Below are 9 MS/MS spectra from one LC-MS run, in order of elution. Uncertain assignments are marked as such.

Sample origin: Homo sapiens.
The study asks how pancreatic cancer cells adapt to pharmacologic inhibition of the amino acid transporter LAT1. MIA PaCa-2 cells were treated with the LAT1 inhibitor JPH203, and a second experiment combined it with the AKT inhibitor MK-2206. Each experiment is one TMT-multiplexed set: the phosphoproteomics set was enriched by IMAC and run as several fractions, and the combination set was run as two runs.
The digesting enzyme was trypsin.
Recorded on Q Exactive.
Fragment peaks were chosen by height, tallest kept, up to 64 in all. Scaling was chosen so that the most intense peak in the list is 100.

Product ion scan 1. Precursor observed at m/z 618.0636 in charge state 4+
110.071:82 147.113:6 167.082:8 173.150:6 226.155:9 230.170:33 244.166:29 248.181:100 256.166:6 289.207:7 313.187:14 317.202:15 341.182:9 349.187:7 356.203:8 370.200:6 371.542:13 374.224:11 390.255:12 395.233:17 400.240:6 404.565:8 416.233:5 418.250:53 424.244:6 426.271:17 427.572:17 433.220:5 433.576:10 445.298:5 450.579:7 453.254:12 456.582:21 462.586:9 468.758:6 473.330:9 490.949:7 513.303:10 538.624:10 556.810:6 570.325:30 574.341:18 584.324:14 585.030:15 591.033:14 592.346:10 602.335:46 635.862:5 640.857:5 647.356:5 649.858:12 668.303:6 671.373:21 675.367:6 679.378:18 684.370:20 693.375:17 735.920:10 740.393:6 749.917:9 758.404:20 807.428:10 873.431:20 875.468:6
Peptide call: [TMT6plex]-STPSHGS[Phospho]VSSLNSTGSLSPK[TMT6plex] as its M+1 isotope, tentative or [TMT6plex]-STPSHGS[Phospho]VSSLN[Deamidated]STGSLSPK[TMT6plex], speculative
Interpreted peaks, taking the likeliest candidate:
H immonium 110.07
cleaved tag 230.17
a1 289.21
b1 317.20
b5++ 370.20
a2 390.26
b2-H2O 400.24
b2 418.25
b7-H3PO4++ 433.22
y2 473.33
a4 574.34
b4-H2O 584.32
b4 602.34

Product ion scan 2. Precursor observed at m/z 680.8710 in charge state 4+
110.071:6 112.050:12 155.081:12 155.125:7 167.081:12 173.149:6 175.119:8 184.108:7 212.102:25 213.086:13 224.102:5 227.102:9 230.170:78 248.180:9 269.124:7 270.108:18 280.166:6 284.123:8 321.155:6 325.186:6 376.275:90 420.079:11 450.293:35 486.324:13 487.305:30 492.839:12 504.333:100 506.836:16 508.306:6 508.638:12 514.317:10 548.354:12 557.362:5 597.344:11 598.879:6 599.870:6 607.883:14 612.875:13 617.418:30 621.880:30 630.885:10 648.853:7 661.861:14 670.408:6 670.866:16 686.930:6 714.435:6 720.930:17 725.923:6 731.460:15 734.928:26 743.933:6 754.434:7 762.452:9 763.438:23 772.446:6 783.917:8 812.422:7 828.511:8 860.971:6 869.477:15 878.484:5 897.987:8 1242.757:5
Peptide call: [TMT6plex]-K[TMT6plex]RSS[Phospho]ITEPEGPN[Deamidated]GPNIQK[TMT6plex], good
Chemical formula: C106[13C]12H198N28[15N]3O39P; Mass error: +1.3 ppm; Share of listed intensity explained: 72%; From protein: Apoptosis-stimulating of p53 protein 2 (TP53BP2, Q13625); Location: 734-751; Organism: Homo sapiens
Interpreted peaks:
internal GP 155.08
internal PN-CO 184.11
internal PN 212.10
internal PN[Deamidated] 213.09
internal EP 227.10
cleaved tag 230.17
internal GPN 269.12
internal GPN[Deamidated] 270.11
internal PEG 284.12
internal PNI 325.19
y1 376.28
b4-H3PO4++ 450.29
y2-H2O 486.32
y2-NH3 487.31
y2 504.33
b5-H3PO4++ 506.84
b6-H3PO4++ 557.36
b6-H2O++ 597.34
y3 617.42
b7-H3PO4++ 621.88
b7-H2O++ 661.86
b8-H3PO4++ 670.41
b7++ 670.87
y4-NH3 714.44
y4 731.46
b9-H3PO4++ 734.93
b10-H3PO4++ 763.44
b9++ 783.92
b10++ 812.42
y5 828.51
b12-H3PO4++ 869.48
b13-H3PO4++ 897.99
b7-H3PO4 1242.76

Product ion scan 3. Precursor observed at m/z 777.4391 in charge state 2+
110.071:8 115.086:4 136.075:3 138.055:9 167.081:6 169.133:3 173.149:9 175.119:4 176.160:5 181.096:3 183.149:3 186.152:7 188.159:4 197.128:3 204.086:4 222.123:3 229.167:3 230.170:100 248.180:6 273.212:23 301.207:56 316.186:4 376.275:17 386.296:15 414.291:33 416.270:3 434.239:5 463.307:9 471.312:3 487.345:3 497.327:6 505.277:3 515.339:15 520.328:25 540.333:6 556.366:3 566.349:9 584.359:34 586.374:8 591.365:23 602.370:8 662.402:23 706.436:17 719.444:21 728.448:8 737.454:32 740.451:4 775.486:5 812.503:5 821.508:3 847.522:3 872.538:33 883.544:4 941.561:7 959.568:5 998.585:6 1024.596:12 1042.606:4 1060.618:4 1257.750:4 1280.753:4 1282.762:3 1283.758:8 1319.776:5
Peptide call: [TMT6plex]-AITS[Phospho]PLAAGSK[TMT6plex], firm
Chemical formula: C60[13C]8H119N14[15N]2O22P; Mass error: +0.3 ppm; Share of listed intensity explained: 61%; From protein: HMG domain-containing protein 4 (HMGXB4, Q9UGU5); Location: 115-125; Organism: Homo sapiens
Interpreted peaks:
cleaved tag 230.17
a1 273.21
b1 301.21
y1 376.28
a2 386.30
b2 414.29
y2 463.31
a3 487.35
b3-H2O 497.33
b3 515.34
y3 520.33
b4-H3PO4 584.36
y4 591.37
y5 662.40
p-H3PO4++ 728.45
y6 775.49
y7 872.54
y8-H3PO4 941.56
y9-H3PO4 1042.61

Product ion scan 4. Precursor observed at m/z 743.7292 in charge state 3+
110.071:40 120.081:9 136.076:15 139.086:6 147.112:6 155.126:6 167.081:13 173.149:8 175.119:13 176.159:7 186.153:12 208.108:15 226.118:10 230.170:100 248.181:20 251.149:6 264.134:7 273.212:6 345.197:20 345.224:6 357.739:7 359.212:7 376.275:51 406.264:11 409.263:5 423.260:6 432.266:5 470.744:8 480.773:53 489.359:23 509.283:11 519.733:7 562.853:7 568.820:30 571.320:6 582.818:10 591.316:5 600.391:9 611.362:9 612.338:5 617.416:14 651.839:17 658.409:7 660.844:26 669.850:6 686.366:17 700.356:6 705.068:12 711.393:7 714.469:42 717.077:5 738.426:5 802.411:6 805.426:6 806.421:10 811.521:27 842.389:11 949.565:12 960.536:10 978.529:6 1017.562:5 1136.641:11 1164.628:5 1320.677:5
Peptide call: [TMT6plex]-EK[TMT6plex]EN[Deamidated]GFSS[Phospho]PPQIK[TMT6plex], good
Chemical formula: C88[13C]12H161N19[15N]3O32P; Mass error: -1.8 ppm; Share of listed intensity explained: 51%; From protein: DNA topoisomerase 1 (TOP1, P11387); Location: 105-117; Organism: Homo sapiens
Interpreted peaks:
F immonium 120.08
cleaved tag 230.17
y4++ 357.74
b1 359.21
y1 376.28
y5++ 406.26
b3++ 423.26
b4++ 480.77
y2 489.36
b5++ 509.28
b6++ 582.82
y3-NH3 600.39
y3 617.42
b8-H3PO4++ 660.84
y4 714.47
y5 811.52
b4 960.54
y6 978.53
b5 1017.56
a6 1136.64
b6 1164.63
b8-H3PO4 1320.68

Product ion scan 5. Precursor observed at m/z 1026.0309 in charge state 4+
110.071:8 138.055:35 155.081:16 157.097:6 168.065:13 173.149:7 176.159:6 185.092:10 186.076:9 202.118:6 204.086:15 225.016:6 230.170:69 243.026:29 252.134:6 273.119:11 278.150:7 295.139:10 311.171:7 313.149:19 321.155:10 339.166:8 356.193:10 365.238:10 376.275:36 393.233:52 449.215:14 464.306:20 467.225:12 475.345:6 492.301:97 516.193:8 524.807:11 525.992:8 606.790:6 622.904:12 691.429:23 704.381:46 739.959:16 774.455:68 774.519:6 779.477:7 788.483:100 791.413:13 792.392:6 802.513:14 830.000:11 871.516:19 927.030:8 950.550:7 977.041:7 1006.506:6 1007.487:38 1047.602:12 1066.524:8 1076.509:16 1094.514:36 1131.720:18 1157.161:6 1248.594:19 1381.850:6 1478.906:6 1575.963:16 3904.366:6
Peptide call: [TMT6plex]-YVPN[Deamidated]STDSPGPS[Phospho]QISNAAVQTTPPHLK[TMT6plex]PATEK[TMT6plex], good
Chemical formula: C169[13C]12H290N42[15N]3O60P; Mass error: -3.2 ppm; Share of listed intensity explained: 73%; From protein: Histone-lysine N-methyltransferase 2A (KMT2A, Q03164); Location: 3046-3077; Organism: Homo sapiens
Interpreted peaks:
H immonium 110.07
internal PG 155.08
internal SP-CO 157.10
internal SP 185.09
cleaved tag 230.17
internal PGP 252.13
internal SNA 273.12
internal SPGP 339.17
internal NAAV 356.19
a1 365.24
y1 376.28
b1 393.23
a2 464.31
b2 492.30
internal PN[Deamidated]STD 516.19
y10+++ 525.99
y7++ 622.90
y8++ 691.43
b4 704.38
y9++ 739.96
y5 774.46
y10-H2O++ 779.48
y10++ 788.48
b5 791.41
internal PPHLK[TMT6plex] 802.51
y11-H2O++ 830.00
b7 1007.49
a8 1066.52
b8-H2O 1076.51
b8 1094.51
y6 1131.72
b10 1248.59
y8 1381.85
y9 1478.91
y10 1575.96

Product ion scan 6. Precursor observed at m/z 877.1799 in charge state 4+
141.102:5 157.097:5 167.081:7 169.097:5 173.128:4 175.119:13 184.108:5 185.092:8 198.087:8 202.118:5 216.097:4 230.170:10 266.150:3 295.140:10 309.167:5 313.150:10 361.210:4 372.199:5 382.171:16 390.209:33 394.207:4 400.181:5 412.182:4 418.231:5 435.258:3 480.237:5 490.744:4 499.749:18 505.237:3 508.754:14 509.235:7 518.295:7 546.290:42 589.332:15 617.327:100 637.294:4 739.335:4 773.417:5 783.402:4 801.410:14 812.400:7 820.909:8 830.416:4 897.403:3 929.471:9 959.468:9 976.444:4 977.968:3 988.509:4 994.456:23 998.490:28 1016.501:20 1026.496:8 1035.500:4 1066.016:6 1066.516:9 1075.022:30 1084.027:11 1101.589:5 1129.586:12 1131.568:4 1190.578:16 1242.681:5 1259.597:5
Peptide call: [TMT6plex]-MGQAPS[Phospho]QSLLP[Oxidation]PAQDQPRSPVPSAFSDQSR as its M+1 isotope, fair or [TMT6plex]-MGQAPS[Phospho]QSLLPPAQDQP[Oxidation]RSPVPSAFSDQSR as its M+1 isotope, speculative or [TMT6plex]-MGQAPS[Phospho]QSLLPP[Oxidation]AQDQPRSPVPSAFSDQSR as its M+1 isotope, speculative
From protein: Serine/arginine repetitive matrix protein 2 (SRRM2, Q9UQ35); Location: 2431-2460; Organism: Homo sapiens
Interpreted peaks, taking the likeliest candidate:
internal AP-CO 141.10
internal SP-CO 157.10
internal SP-H2O 167.08
internal AP 169.10
y1 175.12
internal SP 185.09
internal QS-H2O 198.09
internal QS 216.10
cleaved tag 230.17
b1 361.21
y3-H2O 372.20
y3 390.21
internal PAQD 412.18
b2 418.23
y4 505.24
a3 518.30
b3 546.29
a4 589.33
b4 617.33
internal PAQDQP 637.29
y6 739.34
b6-H3PO4 783.40
y15-H2O++ 820.91
y8 897.40
y9-H2O 976.44
y18-H2O++ 977.97
y9 994.46
b8-H3PO4 998.49
y19-H2O++ 1026.50
y19++ 1035.50
y11 1190.58
y12-H2O 1259.60

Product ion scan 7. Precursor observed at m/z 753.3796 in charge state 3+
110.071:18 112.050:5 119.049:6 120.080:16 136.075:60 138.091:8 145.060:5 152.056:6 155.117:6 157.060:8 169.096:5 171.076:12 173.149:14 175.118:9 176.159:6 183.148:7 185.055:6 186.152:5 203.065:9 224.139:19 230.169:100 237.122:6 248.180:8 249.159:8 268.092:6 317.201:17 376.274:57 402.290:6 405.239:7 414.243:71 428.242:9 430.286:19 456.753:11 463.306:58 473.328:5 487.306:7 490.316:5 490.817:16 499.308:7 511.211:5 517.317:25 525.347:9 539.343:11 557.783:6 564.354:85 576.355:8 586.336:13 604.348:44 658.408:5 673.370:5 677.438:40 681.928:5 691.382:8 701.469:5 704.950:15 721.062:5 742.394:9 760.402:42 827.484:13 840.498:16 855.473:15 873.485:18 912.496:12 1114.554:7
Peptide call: [TMT6plex]-SLSSSS[Phospho]IGSN[Deamidated]STYLTSK[TMT6plex], tentative or [TMT6plex]-SLSSSS[Phospho]IGSNSTYLTSK[TMT6plex] as its M+1 isotope, tentative
Interpreted peaks, taking the likeliest candidate:
Y immonium 136.08
internal GS 145.06
internal SN[Deamidated]-H2O 185.06
internal SN[Deamidated] 203.07
cleaved tag 230.17
b1 317.20
y1 376.27
a2 402.29
b2 430.29
y2 463.31
b3-H2O 499.31
b3 517.32
y3 564.35
a4 576.36
b4-H2O 586.34
b4 604.35
b5-H2O 673.37
y4 677.44
b5 691.38
b6-H3PO4 760.40
y5 840.50
b7-H3PO4 873.49

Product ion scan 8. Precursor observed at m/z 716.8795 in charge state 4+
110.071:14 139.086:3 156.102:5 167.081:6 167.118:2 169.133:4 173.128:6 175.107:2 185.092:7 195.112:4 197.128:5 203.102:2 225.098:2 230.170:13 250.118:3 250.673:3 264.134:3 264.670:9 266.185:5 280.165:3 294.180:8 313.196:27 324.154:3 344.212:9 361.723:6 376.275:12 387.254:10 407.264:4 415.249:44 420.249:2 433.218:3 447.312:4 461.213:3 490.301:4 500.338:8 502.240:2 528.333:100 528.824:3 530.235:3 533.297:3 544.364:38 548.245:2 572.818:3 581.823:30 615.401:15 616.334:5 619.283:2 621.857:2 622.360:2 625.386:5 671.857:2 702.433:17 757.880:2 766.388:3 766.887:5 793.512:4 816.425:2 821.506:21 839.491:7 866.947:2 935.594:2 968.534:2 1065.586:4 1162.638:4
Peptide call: [TMT6plex]-NALPPVLTTVNGQS[Phospho]PPEHSAPAK[TMT6plex] as its M+1 isotope, good or [TMT6plex]-NALPPVLT[Phospho]TVN[Deamidated]GQSPPEHSAPAK[TMT6plex], speculative
Chemical formula: C118[13C]8H206N31[15N]2O40P; Share of listed intensity explained: 79%; From protein: La-related protein 1 (LARP1, Q6PKG0); Location: 130-152; Organism: Homo sapiens
Interpreted peaks, taking the likeliest candidate:
H immonium 110.07
internal PP-CO 167.12
internal PV-CO 169.13
internal TT-CO 175.11
internal TT-H2O 185.09
internal PP 195.11
internal PV 197.13
internal TT 203.10
internal HS 225.10
cleaved tag 230.17
internal PPV 294.18
internal PPE 324.15
b1 344.21
y1 376.28
a2 387.25
internal LPPV 407.26
b2 415.25
y6++ 420.25
y2 447.31
internal PPEH 461.21
a3 500.34
b3 528.33
y8++ 533.30
y3 544.36
internal PPEHS 548.25
y9-H2O++ 572.82
y9++ 581.82
y4 615.40
y10-H3PO4++ 616.33
internal PPEHSA 619.28
b4 625.39
y5 702.43
a6 793.51
b6 821.51
y6 839.49
y7 968.53
y8 1065.59
y9 1162.64

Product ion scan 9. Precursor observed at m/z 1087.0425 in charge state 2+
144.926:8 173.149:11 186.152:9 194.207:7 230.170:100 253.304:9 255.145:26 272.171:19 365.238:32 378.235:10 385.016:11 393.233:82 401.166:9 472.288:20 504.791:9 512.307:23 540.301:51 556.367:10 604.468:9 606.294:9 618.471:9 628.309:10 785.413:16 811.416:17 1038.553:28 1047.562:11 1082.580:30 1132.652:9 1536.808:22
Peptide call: [TMT6plex]-YFPSSLS[Phospho]PVTPSESLPR, good
Chemical formula: C93[13C]4H151N21[15N]O32P; Mass error: -0.1 ppm; Share of listed intensity explained: 69%; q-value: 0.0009; From protein: CXXC-type zinc finger protein 1 (CXXC1, Q9P0U4); Location: 218-234; Organism: Homo sapiens
Interpreted peaks:
cleaved tag 230.17
y2-NH3 255.15
y2 272.17
a1 365.24
b1 393.23
internal PSES 401.17
y4 472.29
a2 512.31
b2 540.30
y7 785.41
b5 811.42
y10 1082.58